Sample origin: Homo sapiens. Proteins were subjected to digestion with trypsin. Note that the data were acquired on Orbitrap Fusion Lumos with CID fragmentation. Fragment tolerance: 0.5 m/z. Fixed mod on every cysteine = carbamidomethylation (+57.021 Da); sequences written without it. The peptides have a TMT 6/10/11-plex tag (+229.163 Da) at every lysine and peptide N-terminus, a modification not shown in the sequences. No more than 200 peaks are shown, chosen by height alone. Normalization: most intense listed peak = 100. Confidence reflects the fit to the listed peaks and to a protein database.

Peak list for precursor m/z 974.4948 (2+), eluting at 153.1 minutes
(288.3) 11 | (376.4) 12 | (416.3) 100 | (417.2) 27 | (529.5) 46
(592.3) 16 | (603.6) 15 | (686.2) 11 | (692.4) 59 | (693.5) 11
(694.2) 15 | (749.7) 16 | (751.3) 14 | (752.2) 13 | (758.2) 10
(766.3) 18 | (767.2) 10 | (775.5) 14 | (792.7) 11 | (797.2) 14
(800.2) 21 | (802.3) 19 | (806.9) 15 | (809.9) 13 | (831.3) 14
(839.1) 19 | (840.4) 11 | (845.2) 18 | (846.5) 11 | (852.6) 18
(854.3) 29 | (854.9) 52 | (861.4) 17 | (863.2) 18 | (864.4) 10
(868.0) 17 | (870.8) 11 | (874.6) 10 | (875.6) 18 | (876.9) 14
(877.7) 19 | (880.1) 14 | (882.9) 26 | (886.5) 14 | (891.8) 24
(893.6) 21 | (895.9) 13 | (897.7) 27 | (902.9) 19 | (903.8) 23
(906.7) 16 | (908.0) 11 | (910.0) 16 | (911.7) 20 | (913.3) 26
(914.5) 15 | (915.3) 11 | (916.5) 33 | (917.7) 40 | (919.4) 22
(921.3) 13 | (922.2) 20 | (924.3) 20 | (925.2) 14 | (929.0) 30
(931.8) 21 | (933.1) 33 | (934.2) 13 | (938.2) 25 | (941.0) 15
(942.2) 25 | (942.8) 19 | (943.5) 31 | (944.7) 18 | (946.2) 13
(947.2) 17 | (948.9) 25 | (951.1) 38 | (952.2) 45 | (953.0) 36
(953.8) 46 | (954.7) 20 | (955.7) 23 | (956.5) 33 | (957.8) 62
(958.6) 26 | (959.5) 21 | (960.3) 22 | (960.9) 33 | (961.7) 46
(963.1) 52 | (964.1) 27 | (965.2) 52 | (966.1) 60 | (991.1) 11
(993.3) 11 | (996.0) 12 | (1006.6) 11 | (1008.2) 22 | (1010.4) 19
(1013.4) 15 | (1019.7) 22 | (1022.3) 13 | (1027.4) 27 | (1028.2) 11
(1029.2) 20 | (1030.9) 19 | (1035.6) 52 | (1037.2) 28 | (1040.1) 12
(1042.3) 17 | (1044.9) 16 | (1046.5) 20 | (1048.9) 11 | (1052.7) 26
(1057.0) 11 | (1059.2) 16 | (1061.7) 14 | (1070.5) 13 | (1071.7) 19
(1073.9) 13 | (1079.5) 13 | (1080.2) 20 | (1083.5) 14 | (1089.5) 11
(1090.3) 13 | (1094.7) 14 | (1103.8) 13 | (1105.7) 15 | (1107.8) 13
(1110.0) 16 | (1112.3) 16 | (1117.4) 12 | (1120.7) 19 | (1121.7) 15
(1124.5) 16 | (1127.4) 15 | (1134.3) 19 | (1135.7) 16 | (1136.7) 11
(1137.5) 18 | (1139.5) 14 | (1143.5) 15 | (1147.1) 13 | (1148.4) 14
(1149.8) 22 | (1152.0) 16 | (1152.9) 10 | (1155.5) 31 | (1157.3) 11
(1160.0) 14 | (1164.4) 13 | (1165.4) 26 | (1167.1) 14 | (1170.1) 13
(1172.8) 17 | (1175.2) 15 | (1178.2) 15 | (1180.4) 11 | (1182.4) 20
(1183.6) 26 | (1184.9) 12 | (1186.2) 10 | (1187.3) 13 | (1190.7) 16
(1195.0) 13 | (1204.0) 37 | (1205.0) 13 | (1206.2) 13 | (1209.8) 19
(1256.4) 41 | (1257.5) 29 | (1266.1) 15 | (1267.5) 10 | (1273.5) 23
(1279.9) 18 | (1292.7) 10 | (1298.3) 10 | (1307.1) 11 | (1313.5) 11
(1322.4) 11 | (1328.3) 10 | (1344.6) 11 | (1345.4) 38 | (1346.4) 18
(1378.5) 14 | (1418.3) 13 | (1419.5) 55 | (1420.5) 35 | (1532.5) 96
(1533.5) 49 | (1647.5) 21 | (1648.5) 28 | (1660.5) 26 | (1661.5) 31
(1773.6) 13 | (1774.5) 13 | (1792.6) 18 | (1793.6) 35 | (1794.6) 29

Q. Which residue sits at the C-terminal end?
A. Arginine (R).

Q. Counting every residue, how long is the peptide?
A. Residue count: 13.

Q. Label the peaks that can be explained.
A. y2 +LR (288.3); y5 +YWE (766.3); y6 +F (913.3); y7 +N (1027.4); y8 +Q (1155.5); y9 +T (1256.4); y10 +Y (1419.5); y11 +I (1532.5); b2 +AD (416.3); b3 +I (529.5); b4 +Y (692.4); b6 +TQ (921.3); b7 +N (1035.6); b8 +F (1182.4); b9 +Y (1345.4); parent-18^2 (965.2); b4+i (693.5); y5+i (767.2); y6+i (914.5); y9+i (1257.5); b9+i (1346.4); y10+i (1420.5); y11+i (1533.5)

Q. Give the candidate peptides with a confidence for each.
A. ADIYTQNFYWELR
Estimated probability: 0.99

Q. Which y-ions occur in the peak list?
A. y2, y5, y6, y7, y8, y9, y10 and y11.